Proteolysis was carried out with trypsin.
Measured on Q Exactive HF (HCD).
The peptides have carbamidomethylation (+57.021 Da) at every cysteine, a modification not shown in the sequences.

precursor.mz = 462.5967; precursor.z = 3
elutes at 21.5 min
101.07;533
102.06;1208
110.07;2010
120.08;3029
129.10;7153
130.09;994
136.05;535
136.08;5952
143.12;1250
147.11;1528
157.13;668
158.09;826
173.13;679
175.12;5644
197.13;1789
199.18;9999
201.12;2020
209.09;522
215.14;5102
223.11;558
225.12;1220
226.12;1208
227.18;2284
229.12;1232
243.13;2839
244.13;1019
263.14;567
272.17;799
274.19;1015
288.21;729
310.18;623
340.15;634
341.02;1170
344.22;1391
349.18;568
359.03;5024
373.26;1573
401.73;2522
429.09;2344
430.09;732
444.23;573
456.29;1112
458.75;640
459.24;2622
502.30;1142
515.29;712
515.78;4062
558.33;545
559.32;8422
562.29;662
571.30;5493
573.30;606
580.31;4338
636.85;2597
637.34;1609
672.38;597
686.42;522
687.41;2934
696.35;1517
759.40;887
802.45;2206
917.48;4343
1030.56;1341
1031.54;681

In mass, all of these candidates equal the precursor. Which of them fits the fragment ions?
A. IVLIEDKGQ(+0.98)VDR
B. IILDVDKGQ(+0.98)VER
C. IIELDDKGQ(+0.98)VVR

Candidate C: IIELDDKGQ(+0.98)VVR. The number of matched b and y ions is 2 for A, 4 for B and 15 for C.

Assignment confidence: 99%
Matched peaks: 175.12 y1, 274.19 y2, 373.26 y3, 502.30 y4, 559.32 y5, 687.41 y6, 802.45 y7, 401.73 y7++, 917.48 y8, 459.24 y8++, 1030.56 y9, 515.78 y9++, 580.31 y10++, 636.85 y11++, 227.18 b2, 158.09 y1-NH3, 571.30 y10-H2O++, 199.18 a2, 201.12 LD-CO internal, 215.14 IE-CO internal, 225.12 IE-H2O internal, 229.12 LD internal, 243.13 IE internal, 102.06 immonium E